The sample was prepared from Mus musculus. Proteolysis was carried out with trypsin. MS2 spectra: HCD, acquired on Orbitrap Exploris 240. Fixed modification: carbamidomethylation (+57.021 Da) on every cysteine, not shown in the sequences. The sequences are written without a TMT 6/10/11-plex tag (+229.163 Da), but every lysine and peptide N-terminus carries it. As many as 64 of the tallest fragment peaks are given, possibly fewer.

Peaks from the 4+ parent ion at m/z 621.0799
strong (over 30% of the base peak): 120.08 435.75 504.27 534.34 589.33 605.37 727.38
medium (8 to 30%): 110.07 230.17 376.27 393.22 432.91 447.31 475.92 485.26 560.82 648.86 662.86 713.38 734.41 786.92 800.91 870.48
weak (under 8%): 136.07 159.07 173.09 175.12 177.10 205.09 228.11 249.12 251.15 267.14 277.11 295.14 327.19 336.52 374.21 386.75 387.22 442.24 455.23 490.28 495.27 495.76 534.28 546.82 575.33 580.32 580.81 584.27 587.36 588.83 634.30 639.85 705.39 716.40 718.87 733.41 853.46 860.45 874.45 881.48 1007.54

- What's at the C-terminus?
  It is lysine (K).

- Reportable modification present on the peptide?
  No, none to report.

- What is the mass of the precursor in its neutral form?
  That works out to 2480.290 Da: (m/z − 1.00728) × 4.

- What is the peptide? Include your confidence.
  1) GRQLADHLGFEFFEASAK, 99%

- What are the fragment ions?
  110.07 immonium H
120.08 immonium F
159.07 internal-AS
177.10 internal-GF-CO
205.09 internal-GF
230.17 whole tag
249.12 internal-FE-CO
251.15 internal-HL
267.14 internal-FF-CO
277.11 internal-FE
295.14 internal-FF
336.52 b7 3+
374.21 b8 3+
376.27 y1
393.22 b9 3+
435.75 b6 2+
442.24 b10 3+
447.31 y2
455.23 internal-HLGF
485.26 b11 3+
495.27 b7-H2O 2+
495.76 b7-NH3 2+
504.27 b7 2+
534.28 b12 3+
534.34 y3
560.82 b8 2+
580.32 b9-H2O 2+
580.81 b9-NH3 2+
587.36 y4-H2O
589.33 b9 2+
605.37 y4
662.86 b10 2+
716.40 y5-H2O
718.87 b11-NH3 2+
727.38 b11 2+
734.41 y5
800.91 b12 2+
853.46 b6-NH3
870.48 b6
874.45 b13 2+
881.48 y6
1007.54 b7

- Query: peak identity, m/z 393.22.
  m/z 393.22, ion b9 3+, the first 9 residues (GRQLADHLG), charge 3+.

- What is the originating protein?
  Ras-related protein Rab-3A (Rab3a, P63011), residues 150 to 167.

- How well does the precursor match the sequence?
  The theoretical m/z is 621.0877, which gives an error of -12.6 ppm.